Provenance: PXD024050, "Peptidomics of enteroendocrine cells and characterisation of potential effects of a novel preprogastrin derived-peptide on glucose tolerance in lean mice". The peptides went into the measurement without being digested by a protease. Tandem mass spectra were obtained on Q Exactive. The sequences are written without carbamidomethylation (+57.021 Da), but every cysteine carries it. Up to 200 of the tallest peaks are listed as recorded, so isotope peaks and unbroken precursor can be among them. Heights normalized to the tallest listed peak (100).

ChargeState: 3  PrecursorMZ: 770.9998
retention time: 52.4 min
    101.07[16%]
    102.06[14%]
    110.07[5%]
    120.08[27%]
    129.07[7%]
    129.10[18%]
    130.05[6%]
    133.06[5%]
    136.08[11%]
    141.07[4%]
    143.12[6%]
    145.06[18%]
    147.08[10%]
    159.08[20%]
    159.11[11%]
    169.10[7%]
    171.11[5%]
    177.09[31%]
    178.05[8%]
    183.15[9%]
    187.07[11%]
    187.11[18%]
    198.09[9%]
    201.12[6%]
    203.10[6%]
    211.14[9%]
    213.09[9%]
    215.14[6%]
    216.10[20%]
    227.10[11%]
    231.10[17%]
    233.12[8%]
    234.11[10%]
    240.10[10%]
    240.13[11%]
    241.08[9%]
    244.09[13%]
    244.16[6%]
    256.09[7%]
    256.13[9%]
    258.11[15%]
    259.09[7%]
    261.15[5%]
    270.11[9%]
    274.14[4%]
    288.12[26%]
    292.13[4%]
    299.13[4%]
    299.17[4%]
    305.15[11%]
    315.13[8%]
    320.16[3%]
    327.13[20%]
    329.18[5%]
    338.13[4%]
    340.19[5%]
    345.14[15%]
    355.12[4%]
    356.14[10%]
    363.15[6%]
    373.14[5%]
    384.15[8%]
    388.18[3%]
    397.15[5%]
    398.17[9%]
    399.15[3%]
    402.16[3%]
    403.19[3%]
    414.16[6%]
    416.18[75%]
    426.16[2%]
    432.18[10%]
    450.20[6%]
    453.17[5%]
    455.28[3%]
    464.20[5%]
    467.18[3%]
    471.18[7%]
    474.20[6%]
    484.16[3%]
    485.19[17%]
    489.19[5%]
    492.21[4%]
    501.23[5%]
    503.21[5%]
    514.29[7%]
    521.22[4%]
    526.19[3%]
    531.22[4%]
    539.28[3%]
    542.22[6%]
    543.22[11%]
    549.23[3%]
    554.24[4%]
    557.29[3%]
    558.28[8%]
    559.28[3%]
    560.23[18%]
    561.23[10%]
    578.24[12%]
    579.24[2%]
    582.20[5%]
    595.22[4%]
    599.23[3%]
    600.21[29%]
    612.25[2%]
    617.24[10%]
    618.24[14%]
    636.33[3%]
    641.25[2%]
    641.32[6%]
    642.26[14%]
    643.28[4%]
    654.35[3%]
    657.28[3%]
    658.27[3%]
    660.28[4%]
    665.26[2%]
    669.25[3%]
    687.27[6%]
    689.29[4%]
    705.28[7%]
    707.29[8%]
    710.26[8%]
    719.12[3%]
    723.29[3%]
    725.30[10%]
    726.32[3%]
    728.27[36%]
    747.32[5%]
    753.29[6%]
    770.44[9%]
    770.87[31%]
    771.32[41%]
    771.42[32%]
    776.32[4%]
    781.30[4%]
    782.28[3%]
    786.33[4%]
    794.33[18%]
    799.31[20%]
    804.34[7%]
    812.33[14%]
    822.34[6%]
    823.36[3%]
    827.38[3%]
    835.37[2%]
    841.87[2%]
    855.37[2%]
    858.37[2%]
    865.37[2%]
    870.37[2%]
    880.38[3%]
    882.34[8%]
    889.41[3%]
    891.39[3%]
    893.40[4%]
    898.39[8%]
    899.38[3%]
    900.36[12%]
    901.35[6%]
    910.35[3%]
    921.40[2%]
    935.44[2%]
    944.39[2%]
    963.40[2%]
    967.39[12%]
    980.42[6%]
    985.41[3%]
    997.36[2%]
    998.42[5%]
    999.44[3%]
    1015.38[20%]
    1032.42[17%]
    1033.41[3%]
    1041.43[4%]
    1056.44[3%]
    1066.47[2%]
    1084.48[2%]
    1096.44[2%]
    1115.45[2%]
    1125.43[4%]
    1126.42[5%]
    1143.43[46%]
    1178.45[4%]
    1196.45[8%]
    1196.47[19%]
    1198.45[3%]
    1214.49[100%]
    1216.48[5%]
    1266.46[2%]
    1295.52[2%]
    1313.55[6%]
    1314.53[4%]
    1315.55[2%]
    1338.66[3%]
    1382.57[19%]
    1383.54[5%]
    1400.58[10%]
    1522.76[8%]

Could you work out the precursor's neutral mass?
Subtract 1.00728 from the m/z and multiply the result by 3: 2309.978 Da.

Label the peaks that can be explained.
101.07 = imm Q; 102.06 = imm E; 120.08 = imm F; 141.07 = b2-H2O+; 143.12 = internal AV-CO; 145.06 = internal GS; 159.08 = b2+; 159.11 = internal VS-CO; 169.10 = internal VS-H2O; 171.11 = internal AV; 177.09 = y2+; 187.07 = internal GE; 187.11 = internal VS; 203.10 = internal TE-CO; 213.09 = internal TE-H2O; 216.10 = y3-H2O+; 227.10 = internal PE; 231.10 = internal TE; 234.11 = y3+; 240.10 = internal EQ-H2O; 241.08 = internal EE-H2O; 244.09 = internal DQ; 256.13 = internal SVS-H2O; 258.11 = internal EQ; 259.09 = internal EE; 270.11 = b3-H2O+; 274.14 = internal SVS; 288.12 = b3+; 292.13 = internal SFG; 299.17 = internal QAV; 315.13 = internal GEQ; 338.13 = internal PEE-H2O; 345.14 = y4-H2O+; 355.12 = internal EDQ-H2O; 356.14 = internal PEE; 363.15 = y4+; 373.14 = internal EDQ; 388.18 = a4+; 398.17 = b4-H2O+; 399.15 = b4-NH3+; 416.18 = b4+; 464.20 = y5+; 485.19 = internal PEEE; 503.21 = y6-H2O+; 521.22 = y6+; 560.23 = y7-H2O+; 561.23 = y7-H2O+ M+1; 578.24 = y7+; 579.24 = y7+ M+1; 600.21 = internal PEEED; 642.26 = b6+; 707.29 = y8-H2O+; 725.30 = y8+; 728.27 = internal PEEEDQ; 753.29 = b7-H2O+; 794.33 = y9-H2O+; 812.33 = y9+; 882.34 = b8-H2O+; 893.40 = y10-H2O+; 900.36 = b8+; 980.42 = y11-H2O+; 997.36 = b9-H2O+; 1015.38 = b9+; 1115.45 = a10+; 1125.43 = b10-H2O+; 1126.42 = b10-NH3+; 1143.43 = b10+; 1196.47 = b11-H2O+; 1214.49 = b11+; 1295.52 = b12-H2O+; 1313.55 = b12+; 1382.57 = b13-H2O+; 1383.54 = b13-NH3+; 1400.58 = b13+

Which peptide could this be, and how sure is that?
TGEQPEEEDQAVSVSFGGTEGSA - secure

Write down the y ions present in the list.
y2, y3, y4, y5, y6, y7, y8 and y9.